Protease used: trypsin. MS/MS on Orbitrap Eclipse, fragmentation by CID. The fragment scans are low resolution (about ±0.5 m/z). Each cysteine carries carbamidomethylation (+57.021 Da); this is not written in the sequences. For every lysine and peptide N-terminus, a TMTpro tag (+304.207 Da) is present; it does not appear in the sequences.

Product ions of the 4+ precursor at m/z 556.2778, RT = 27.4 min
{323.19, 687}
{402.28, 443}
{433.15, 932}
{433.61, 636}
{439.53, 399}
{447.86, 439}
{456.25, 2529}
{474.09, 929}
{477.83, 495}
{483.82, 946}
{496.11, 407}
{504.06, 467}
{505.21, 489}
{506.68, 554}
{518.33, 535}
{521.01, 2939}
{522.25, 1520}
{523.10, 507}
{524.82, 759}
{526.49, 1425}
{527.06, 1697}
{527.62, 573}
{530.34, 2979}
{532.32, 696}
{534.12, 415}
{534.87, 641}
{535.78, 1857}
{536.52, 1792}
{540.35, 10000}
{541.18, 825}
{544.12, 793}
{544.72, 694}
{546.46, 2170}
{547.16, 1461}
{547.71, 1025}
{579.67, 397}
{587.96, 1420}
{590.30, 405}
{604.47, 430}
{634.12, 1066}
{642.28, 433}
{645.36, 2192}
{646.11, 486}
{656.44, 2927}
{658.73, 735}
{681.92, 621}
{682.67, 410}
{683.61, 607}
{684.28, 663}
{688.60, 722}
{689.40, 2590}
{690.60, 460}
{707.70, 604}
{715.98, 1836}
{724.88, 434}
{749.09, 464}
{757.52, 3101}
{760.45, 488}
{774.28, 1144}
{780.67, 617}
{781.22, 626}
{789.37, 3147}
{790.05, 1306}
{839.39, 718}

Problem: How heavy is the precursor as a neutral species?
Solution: (m/z − 1.00728) × 4 = 2221.082 Da.

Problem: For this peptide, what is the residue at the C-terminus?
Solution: Arginine [R].

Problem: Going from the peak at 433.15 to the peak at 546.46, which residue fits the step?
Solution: The interval measures 113.31 and matches leucine or isoleucine (L/I), residue mass 113.08.

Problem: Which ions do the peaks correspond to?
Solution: 789.37 is y(12)²⁺ or b(10)²⁺; 530.34 is y(4); 656.44 is b(8)²⁺; 456.25 is y(7)²⁺; 645.36 is y(5) or b(3); 546.46 is b(2); 715.98 is y(11)²⁺ or b(9)-H2O²⁺; 587.96 is b(7)²⁺; 774.28 is y(6); 483.82 is b(9)³⁺; 433.15 is b(1); 518.33 is a(2); 402.28 is y(3); 590.30 is y(9)²⁺

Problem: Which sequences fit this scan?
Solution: QLVM(ox)NHMHHEDQQVR
Posterior probability: 98%
Close rivals: nothing close